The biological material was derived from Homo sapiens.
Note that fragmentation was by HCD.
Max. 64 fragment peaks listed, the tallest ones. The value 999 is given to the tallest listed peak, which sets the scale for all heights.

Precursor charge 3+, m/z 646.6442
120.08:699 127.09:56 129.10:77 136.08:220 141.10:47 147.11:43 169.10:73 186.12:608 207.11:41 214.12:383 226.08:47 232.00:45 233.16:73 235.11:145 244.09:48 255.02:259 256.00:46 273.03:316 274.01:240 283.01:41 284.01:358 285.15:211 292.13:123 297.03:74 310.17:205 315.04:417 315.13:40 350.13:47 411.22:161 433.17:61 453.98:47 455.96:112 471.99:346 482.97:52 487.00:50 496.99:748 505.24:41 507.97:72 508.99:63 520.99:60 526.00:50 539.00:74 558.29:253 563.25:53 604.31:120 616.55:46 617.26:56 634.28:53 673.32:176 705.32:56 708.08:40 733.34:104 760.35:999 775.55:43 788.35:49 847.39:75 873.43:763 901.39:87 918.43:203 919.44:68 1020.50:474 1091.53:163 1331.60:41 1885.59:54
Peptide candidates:
- NVAYGVENAFLSDFTYK (secure)
Mods: none
Precursor error: -5.1 ppm
Explained intensity: 60%
From protein: Dual specificity protein phosphatase 19 (DUSP19, Q8WTR2)
Neutral mass: 1936.911 Da
Labelled peaks:
120.08 699 Imm-F
127.09 56 unassigned
129.10 77 y1-H2O+
136.08 220 Imm-Y
141.10 47 unassigned
147.11 43 y1+
169.10 73 unassigned
186.12 608 a2+
207.11 41 internal AY-CO
214.12 383 b2+
226.08 47 internal EN-H2O
232.00 45 unassigned
233.16 73 unassigned
235.11 145 internal AY
244.09 48 internal EN
255.02 259 unassigned
256.00 46 unassigned
273.03 316 unassigned
274.01 240 unassigned
283.01 41 unassigned
284.01 358 unassigned
285.15 211 b3+
292.13 123 internal AYG
297.03 74 unassigned
310.17 205 y2+
315.04 417 unassigned
315.13 40 internal ENA
350.13 47 internal SDF
411.22 161 y3+
433.17 61 unassigned
453.98 47 unassigned
455.96 112 unassigned
471.99 346 unassigned
482.97 52 unassigned
487.00 50 unassigned
496.99 748 unassigned
505.24 41 b5+
507.97 72 unassigned
508.99 63 unassigned
520.99 60 unassigned
526.00 50 unassigned
539.00 74 unassigned
558.29 253 y4+
563.25 53 unassigned
604.31 120 b6+
616.55 46 unassigned
617.26 56 unassigned
634.28 53 unassigned
673.32 176 y5+
705.32 56 unassigned
708.08 40 unassigned
733.34 104 b7+
760.35 999 y6+
775.55 43 unassigned
788.35 49 unassigned
847.39 75 b8+
873.43 763 y7+
901.39 87 b9-NH3+
918.43 203 b9+
919.44 68 unassigned
1020.50 474 y8+
1091.53 163 y9+
1331.60 41 unassigned
1885.59 54 unassigned